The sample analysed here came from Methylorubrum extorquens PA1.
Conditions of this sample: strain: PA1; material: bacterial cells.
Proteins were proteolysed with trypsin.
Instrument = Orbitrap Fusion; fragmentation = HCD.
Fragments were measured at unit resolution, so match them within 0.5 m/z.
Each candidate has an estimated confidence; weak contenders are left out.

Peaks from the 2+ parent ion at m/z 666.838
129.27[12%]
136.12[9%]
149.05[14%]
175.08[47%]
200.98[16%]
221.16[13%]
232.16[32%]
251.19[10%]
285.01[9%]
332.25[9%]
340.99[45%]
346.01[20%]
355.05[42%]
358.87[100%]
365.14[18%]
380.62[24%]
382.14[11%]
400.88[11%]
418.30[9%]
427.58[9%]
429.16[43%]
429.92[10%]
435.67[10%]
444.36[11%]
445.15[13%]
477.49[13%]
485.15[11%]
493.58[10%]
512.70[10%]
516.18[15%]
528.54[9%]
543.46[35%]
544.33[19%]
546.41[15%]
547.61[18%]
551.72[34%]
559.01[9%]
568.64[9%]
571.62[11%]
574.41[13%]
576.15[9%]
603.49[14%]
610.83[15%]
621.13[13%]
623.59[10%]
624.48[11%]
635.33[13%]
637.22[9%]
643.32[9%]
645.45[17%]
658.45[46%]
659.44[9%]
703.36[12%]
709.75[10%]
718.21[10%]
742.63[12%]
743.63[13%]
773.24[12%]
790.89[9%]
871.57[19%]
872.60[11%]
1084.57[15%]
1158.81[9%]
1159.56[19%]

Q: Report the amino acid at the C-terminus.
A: Arginine, written R.

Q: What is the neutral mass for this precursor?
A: Subtract 1.00728 from the m/z and multiply the result by 2: 1331.661 Da.

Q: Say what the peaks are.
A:
175.08: y1
232.16: b2
346.01: b3
444.36: y3
445.15: b4
543.46: y4
551.72: y9^2
574.41: b5
658.45: y5
659.44: y5+i
773.24: b7-NH3
1084.57: y9-NH3

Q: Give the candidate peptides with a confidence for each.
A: AC(+57.02)NVETDVLRR (secure)

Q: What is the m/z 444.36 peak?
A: The peak at m/z 444.36 belongs to y3, i.e. the last 3 residues (LRR), charge 1+.

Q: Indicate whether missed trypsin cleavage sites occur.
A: The peptide has 1, after R10.

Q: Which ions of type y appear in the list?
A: y1, y3, y4, y5 and y9.